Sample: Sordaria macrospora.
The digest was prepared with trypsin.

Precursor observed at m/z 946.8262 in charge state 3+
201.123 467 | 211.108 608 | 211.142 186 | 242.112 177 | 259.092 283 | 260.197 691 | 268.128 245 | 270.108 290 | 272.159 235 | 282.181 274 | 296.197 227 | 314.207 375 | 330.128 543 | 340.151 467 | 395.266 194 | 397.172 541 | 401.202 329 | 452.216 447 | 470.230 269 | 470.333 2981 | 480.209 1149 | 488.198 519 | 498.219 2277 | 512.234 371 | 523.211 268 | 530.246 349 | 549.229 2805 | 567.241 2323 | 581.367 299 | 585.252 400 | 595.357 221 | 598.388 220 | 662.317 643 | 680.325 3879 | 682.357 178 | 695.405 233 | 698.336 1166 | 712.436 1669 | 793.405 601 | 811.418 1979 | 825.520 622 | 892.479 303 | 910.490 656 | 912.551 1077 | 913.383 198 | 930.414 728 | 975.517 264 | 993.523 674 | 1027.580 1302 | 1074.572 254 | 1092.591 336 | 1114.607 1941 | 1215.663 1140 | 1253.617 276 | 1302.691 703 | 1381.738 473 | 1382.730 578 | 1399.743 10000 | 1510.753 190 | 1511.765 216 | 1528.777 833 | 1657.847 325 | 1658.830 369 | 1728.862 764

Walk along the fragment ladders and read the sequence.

For the precursor at m/z 946.8262 in charge state 3+, the neutral mass is 2837.457 Da.

The y series is read from the C-terminus and starts from water plus a proton (19.018):
y2 260.197: +241.179 = a gap consistent with K + L/I
y4 470.333: +210.136 = a gap consistent with L/I + P
y5 598.388: +128.055 = Q
y6 712.436: +114.048 = N
y7 825.520: +113.084 = L/I
y8 912.551: +87.031 = S
y9 1027.580: +115.029 = D
y10 1114.607: +87.027 = S
y11 1215.663: +101.056 = T
y12 1302.691: +87.028 = S
y13 1399.743: +97.052 = P
y14 1528.777: +129.034 = E
y16 1728.862: +200.085 = a gap consistent with A + E
From: last y ion; to: whole peptide (MH+); difference: 1109.60 = a gap that this step does not resolve

We read the b series from the N-terminus, starting from a proton (1.007):
b ion 211.108: +210.101 = a gap that this step does not resolve
b ion 340.151: +129.043 = E
b ion 397.172: +57.021 = G
b ion 498.219: +101.047 = T
b ion 585.252: +87.033 = S
b ion 698.336: +113.084 = L/I
b ion 811.418: +113.082 = L/I
b ion 910.490: +99.072 = V

b 910.490 plus y 1728.862 differs from the neutral mass plus two protons by 200.12 = a gap consistent with L/I + S, or T + V

Reading, N- to C-terminus: [210.101]EGTSLLV[200.12][200.085]EPSTSDSLNQ[210.136][241.179] (unresolved stretches are given as masses). Any L could be I.

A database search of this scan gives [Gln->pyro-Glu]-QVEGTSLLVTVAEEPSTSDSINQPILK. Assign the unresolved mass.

210.101: [Gln->pyro-Glu]-QV, 210.100 by calculation
200.12: TV, 200.116 by calculation
200.085: AE, 200.080 by calculation
210.136: PI, 210.137 by calculation
241.179: LK, 241.179 by calculation
Calculated mass 2837.455 Da; observed 2837.457 Da.

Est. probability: 0.99
Fragment assignments: 260.20: y2, 470.33: y4, 598.39: y5, 712.44: y6, 825.52: y7, 912.55: y8, 1027.58: y9, 1114.61: y10, 1215.66: y11, 1302.69: y12, 1399.74: y13, 1528.78: y14, 1728.86: y16, 211.11: b2, 340.15: b3, 397.17: b4, 498.22: b5, 585.25: b6, 698.34: b7, 811.42: b8, 910.49: b9, 581.37: y5-NH3, 695.41: y6-NH3, 1381.74: y13-H2O, 1511.77: y14-NH3, 480.21: b5-H2O, 567.24: b6-H2O, 680.33: b7-H2O, 793.41: b8-H2O, 892.48: b9-H2O, 993.52: b10-H2O, 1092.59: b11-H2O, 201.12: int. SL, 211.14: int. PI, 259.09: int. EE, 272.16: int. TVA, 296.20: int. SLL-H2O, 314.21: int. SLL, 330.13: int. AEE, 401.20: int. TVAE, 488.20: int. PSTSD, 1382.73: y13-H2O M+1